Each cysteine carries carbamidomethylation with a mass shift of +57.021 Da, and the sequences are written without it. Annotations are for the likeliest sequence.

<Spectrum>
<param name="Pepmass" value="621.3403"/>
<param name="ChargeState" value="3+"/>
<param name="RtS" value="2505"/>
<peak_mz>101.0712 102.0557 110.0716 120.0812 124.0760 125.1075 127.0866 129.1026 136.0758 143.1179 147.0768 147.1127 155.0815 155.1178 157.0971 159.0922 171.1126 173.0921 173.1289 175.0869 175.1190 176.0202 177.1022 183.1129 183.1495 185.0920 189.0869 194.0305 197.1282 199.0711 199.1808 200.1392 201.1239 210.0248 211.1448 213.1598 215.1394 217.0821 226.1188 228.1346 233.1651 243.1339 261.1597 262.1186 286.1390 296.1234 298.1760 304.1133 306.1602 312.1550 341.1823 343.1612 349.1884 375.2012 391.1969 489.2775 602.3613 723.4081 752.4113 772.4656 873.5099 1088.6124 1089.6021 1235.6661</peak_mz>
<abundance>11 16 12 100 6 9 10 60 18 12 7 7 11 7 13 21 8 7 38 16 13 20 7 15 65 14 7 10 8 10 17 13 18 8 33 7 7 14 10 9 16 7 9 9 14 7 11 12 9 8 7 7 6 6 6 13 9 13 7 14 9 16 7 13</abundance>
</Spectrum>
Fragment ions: y1 +K = 147.1127 | y4 +GER = 489.2775 | y5 +L = 602.3613 | y7 +GL = 772.4656 | y8 +T = 873.5099 | y10 +SQ = 1088.6124 | y11 +F = 1235.6661 | y13^2 +PI = 723.4081 | b2 +LS = 201.1239 | y1-18 = 129.1026 | b2-18 = 183.1129 | b3-18 = 312.1550 | a2 = 173.1289 | int SPI = 298.1760 | int SES = 304.1133 | immonium Q = 101.0712 | immonium E = 102.0557 | immonium F = 120.0812
Interpretation: LSESPIFSQTGLLGERK
Match confidence: high, 99%
Molecular formula: C82H136N22O27
Theoretical neutral mass: 1860.9945 Da
Error: +2.4 ppm
Share of listed intensity explained: 41%
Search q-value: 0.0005
Observed mass: 1860.999 Da
Order not shown by the fragments: L1-S2, E3-S4, P5-I6, S8-Q9, G11-L12, G14-R16

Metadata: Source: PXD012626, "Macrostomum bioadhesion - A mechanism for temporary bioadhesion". Material from Macrostomum lignano was analysed. Conditions of this sample: strain: DV1. The protein sample was treated with trypsin for digestion. Acquisition: HCD on Q Exactive.